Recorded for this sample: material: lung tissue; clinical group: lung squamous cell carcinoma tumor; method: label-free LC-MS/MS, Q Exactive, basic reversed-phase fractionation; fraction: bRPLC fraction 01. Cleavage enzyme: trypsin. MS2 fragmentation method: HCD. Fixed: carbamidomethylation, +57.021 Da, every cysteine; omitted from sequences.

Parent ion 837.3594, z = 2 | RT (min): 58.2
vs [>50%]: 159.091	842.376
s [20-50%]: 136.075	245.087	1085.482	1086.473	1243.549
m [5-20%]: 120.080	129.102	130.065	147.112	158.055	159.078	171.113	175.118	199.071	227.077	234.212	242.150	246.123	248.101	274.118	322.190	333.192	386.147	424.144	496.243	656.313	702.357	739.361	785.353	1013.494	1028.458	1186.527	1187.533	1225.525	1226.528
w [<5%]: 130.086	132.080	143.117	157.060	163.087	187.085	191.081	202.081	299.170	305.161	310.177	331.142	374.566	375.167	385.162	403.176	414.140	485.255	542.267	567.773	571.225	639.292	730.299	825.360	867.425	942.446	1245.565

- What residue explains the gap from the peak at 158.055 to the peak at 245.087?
  Gap: 87.032 | Match: serine (S) | Residue mass: 87.032

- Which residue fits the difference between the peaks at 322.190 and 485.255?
  A residue mass of 163.063, that of tyrosine (Y), matches the observed gap of 163.065.

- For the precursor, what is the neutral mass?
  1672.704 Da; that is (m/z − 1.00728) times 2.

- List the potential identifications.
  (carb)-NSWGTGWGENGYFR
Estimated probability: 99%

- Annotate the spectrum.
  120.080 imm(F), 136.075 imm(Y), 158.055 b1, 159.091 imm(W), 175.118 y1, 227.077 b2-H2O, 245.087 b2, 246.123 internal SW-CO, 274.118 internal SW, 305.161 y2-NH3, 322.190 y2, 331.142 internal SWG, 403.176 a3, 414.140 b3-NH3, 485.255 y3, 542.267 y4, 571.225 b5-H2O, 639.292 y5-NH3, 656.313 y5, 785.353 y6, 825.360 y7-NH3, 842.376 y7, 1028.458 y8, 1085.482 y9, 1186.527 y10, 1187.533 y10 iso1, 1225.525 y11-H2O, 1226.528 y11-NH3, 1243.549 y11

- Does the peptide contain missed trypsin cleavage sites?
  Missed sites: 0.

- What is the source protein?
  Dipeptidyl peptidase 1 (CTSC, P53634), residues 427 to 440.

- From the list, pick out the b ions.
  b1 and b2.

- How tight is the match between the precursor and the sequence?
  We calculate m/z 837.3582, so the error is +1.4 ppm.